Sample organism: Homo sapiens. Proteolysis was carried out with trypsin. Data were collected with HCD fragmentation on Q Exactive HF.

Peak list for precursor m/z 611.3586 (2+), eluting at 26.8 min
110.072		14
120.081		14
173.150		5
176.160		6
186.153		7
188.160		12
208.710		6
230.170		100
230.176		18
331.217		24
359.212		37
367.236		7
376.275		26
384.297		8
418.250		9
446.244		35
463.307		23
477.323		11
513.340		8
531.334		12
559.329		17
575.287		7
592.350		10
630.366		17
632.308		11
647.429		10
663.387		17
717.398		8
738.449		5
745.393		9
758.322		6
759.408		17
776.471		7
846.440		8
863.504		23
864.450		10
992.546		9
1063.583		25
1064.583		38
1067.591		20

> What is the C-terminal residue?
It is lysine (K).

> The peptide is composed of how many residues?
Residue count: 7.

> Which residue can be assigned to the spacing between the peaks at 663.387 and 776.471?
gap=113.084; residue=leucine or isoleucine (L/I); residue mass=113.084

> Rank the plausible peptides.
(+229.16)-ESIAESK(+229.16) (99%)

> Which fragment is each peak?
230.170,intact tag
359.212,b1
446.244,b2
376.275,y1
331.217,a1
463.307,y2
863.504,y6
559.329,b3
759.408,b5
663.387,y4
630.366,b4
531.334,a3
592.350,y3
418.250,a2
846.440,b6
776.471,y5

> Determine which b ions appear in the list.
b1, b2, b3, b4, b5 and b6.

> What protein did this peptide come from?
Protein O-GlcNAcase (OGA, O60502), residues 504 to 510.

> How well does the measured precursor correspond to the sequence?
Referenced to the computed m/z of 611.3582, the error is +0.7 ppm.

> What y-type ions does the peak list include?
y1, y2, y3, y4, y5 and y6.